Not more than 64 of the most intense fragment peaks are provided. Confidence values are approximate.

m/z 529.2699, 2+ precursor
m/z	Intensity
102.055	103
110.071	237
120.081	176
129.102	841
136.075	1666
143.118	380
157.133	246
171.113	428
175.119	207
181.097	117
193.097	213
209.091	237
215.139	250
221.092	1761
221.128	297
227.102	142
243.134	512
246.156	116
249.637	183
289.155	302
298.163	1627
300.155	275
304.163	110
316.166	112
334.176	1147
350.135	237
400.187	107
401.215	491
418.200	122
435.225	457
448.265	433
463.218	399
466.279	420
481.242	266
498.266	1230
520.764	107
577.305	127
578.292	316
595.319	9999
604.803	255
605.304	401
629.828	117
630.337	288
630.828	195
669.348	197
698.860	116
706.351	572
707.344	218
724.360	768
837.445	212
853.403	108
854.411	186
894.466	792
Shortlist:
1. YGLEPPPRE: 0.99
Chemical formula: C48H72N12O15
Monoisotopic mass: 1056.5240 Da
Cleavages seen: 7 of 8
Precursor neutral mass: 1056.525 Da
Order not shown by the fragments: R8-E9
Marked peaks: [(102.055, "imm E"), (136.075, "imm Y"), (143.118, "internal GL-CO"), (171.113, "internal GL"), (193.097, "a2"), (209.091, "internal EP-H2O"), (215.139, "internal LE-CO"), (221.092, "b2"), (227.102, "internal EP"), (243.134, "internal LE"), (249.637, "y4 2+"), (289.155, "y5-H2O 2+"), (298.163, "y5 2+"), (300.155, "internal GLE"), (304.163, "y2"), (316.166, "b3-H2O"), (334.176, "b3"), (401.215, "y3"), (435.225, "a4"), (448.265, "internal PPPR"), (463.218, "b4"), (481.242, "y4-NH3"), (498.266, "y4"), (577.305, "y5-H2O"), (578.292, "y5-NH3"), (595.319, "y5"), (706.351, "y6-H2O"), (724.360, "y6"), (837.445, "y7"), (894.466, "y8")]

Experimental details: Organism: Akkermansia muciniphila ATCC BAA-835. Recorded for this sample: strain: MucT (ATCC BAA-835); material: cells; medium: basal medium; treatment: vehicle control; time: 21 h. The proteins underwent trypsin digestion. For these measurements the instrument was Orbitrap Exploris 480 and fragmentation was done by HCD.